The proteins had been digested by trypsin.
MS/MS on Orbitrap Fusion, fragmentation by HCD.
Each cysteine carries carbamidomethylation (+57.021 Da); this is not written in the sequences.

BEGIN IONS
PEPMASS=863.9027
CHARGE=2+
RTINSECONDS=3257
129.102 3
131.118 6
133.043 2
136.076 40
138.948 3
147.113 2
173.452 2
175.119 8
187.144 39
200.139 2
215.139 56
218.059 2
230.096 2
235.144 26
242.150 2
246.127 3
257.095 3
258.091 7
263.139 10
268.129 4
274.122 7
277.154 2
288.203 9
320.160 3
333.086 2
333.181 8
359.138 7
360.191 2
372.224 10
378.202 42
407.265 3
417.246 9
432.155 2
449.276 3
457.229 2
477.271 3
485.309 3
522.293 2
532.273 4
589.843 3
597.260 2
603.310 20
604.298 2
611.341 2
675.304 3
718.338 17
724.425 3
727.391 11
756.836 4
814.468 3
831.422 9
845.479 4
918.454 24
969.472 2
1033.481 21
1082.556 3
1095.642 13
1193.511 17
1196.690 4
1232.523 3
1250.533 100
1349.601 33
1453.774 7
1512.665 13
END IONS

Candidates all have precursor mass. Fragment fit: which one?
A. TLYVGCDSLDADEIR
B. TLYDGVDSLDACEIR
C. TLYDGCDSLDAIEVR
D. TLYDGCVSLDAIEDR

A, that is, TLYVGCDSLDADEIR. Looking at matched b and y ions, we get 19 for A, 9 for B, 7 for C and 12 for D.

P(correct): 99%
Identified fragments:
175.119 y(1)
288.203 y(2)
417.246 y(3)
532.273 y(4)
603.310 y(5)
718.338 y(6)
831.422 y(7)
918.454 y(8)
1033.481 y(9)
1193.511 y(10)
597.260 y(10) 2+
1250.533 y(11)
1349.601 y(12)
675.304 y(12) 2+
1512.665 y(13)
756.836 y(13) 2+
215.139 b(2)
378.202 b(3)
477.271 b(4)
1232.523 y(11)-H2O
360.191 b(3)-H2O
187.144 a(2)
449.276 a(4)
218.059 int. GC
235.144 int. YV-CO
263.139 int. YV
277.154 int. LY
320.160 int. YVG
333.086 int. GCD
432.155 int. VGCD
133.043 imm. C(cam)
136.076 imm. Y
Another precursor seems to contribute: LCPCTPALTVEIPQK (2+), giving y(1) 147.113, b(2) 274.122, y(3) 372.224, y(4) 485.309, y(7) 814.468, y(10) 1095.642, y(11) 1196.690, y(13) 1453.774